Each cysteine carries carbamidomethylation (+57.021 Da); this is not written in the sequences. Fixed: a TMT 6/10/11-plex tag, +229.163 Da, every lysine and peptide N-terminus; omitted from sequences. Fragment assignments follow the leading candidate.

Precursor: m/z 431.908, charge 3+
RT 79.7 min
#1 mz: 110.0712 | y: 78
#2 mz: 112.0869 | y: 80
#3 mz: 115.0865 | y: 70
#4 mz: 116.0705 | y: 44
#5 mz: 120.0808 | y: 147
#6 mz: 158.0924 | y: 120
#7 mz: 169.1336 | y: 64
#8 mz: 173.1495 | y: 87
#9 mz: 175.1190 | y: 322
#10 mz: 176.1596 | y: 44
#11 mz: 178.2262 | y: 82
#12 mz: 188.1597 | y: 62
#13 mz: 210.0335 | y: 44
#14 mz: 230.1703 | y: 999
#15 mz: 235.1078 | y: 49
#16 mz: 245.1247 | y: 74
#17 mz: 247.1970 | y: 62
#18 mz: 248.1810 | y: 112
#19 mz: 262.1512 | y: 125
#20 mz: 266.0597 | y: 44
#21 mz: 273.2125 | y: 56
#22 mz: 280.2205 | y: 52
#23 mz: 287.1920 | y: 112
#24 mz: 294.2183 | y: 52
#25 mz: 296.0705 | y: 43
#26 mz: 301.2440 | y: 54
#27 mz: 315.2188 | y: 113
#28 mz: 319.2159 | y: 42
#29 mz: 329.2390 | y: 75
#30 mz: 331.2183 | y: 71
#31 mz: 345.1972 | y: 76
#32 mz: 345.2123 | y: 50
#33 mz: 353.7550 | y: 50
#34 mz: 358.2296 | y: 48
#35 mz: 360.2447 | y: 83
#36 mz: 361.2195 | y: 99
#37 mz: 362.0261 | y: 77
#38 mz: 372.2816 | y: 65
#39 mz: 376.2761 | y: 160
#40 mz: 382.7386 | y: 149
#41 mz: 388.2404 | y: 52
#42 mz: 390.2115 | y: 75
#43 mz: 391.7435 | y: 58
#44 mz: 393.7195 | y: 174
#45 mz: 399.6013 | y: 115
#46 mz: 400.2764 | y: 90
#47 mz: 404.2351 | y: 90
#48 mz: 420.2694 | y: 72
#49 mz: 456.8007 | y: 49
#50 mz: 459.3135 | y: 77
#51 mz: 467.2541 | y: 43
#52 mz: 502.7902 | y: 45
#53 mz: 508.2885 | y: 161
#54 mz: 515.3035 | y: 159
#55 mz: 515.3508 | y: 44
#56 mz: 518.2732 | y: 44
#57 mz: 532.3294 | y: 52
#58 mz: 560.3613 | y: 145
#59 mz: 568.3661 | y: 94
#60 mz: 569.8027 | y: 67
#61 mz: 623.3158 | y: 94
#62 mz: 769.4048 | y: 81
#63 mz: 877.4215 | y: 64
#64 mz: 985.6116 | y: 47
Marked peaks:
imm R-NH3: 112.09
imm F: 120.08
y1-NH3: 158.09
y1: 175.12
whole tag: 230.17
y2-NH3: 245.12
y2: 262.15
b1: 287.19
y3: 361.22
a2: 372.28
y6^2: 390.21
b5^2: 393.72
b2: 400.28
b6^2: 467.25
y4: 508.29
b3: 515.30
internal RDFV: 518.27
y5: 623.32
b5-NH3: 769.40
y7-NH3: 877.42
Putative peptide: GLDRDFVSR (prob. 0.99)
Modified residues: only the fixed ones | Chemical formula: C53[13C]4H93N16[15N]O17 | Monoisotopic mass: 1292.7040 Da | Matched intensity: 50% | Backbone bonds with an ion: 8 of 8 | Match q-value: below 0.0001 | Protein: Tight junction protein 2 (Tjp2, Q9Z0U1) | Protein positions: 198-206 | Protein's organism: Mus musculus | Residues whose order the peaks leave open: none

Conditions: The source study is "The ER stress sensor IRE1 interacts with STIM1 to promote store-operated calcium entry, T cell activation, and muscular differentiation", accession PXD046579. The sample was obtained from Mus musculus. Phosphoproteomic comparison of IRE1 knockout mouse embryonic fibroblasts with knockout cells re-expressing HA-tagged IRE1, grown in 25 mM glucose medium. Biological replicates of both genotypes were TMT-labelled, pooled and analysed in a single multiplexed run after phosphopeptide enrichment. Recorded for this sample: strain: mouse embryonic fibroblasts; material: cells; medium: 25 mM glucose medium; extract: Fe-NTA phosphopeptide enrichment; mixed genotypes: IRE1 knockout and IRE1 knockout with IRE1-HA re-expression. Protein digestion was performed with trypsin. Acquisition details: instrument Orbitrap Fusion Lumos, fragmentation HCD.